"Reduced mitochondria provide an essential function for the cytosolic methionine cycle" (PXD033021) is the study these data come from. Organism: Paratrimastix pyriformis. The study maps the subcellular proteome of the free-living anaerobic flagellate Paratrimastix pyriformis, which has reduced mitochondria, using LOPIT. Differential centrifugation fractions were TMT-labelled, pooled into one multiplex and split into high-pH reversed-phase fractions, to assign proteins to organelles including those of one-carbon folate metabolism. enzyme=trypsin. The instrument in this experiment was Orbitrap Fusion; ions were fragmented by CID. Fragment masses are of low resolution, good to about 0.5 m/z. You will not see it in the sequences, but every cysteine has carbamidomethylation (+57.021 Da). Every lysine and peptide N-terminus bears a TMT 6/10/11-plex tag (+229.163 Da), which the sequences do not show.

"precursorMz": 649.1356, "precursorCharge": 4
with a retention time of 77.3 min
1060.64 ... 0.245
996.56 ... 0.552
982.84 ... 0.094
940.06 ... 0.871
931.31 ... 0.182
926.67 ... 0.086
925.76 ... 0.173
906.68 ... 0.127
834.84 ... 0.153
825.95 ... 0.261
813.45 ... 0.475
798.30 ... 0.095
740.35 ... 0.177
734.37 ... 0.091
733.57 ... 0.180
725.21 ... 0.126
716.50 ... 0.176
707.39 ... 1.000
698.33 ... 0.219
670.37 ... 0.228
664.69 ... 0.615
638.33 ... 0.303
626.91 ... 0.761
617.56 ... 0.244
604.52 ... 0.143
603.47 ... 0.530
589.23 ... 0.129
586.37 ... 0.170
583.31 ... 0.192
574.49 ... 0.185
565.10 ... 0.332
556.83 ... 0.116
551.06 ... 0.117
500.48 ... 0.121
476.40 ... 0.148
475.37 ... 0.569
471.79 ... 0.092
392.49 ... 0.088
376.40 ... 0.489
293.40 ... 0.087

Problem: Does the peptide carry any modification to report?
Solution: No, nothing to report.

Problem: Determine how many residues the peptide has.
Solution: Residue count: 19.

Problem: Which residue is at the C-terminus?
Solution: Residue: lysine (K).

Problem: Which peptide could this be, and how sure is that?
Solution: RGQVISEEQRPGTPLLQVK, near certain, 99%

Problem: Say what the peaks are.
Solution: 707.39 -> b(10)^2 or b(17)^3, 626.91 -> b(15)^3, 664.69 -> b(16)^3, 475.37 -> y(2), 996.56 -> b(16)^2, 603.47 -> y(3), 376.40 -> y(1), 565.10 -> b(8)^2, 670.37 -> b(4), 733.57 -> y(11)^2, 740.35 -> b(18)^3, 716.50 -> y(4), 586.37 -> y(3)-17, 834.84 -> b(13)^2, 476.40 -> y(2)+i, 604.52 -> y(3)+i, 589.23 -> b(14)^3, 500.48 -> b(7)^2, 798.30 -> y(12)^2, 471.79 -> b(10)^3, 392.49 -> b(5)^2, 926.67 -> y(6)

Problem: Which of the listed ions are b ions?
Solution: b4, b5, b7, b8, b10, b13, b14, b15, b16 and b18.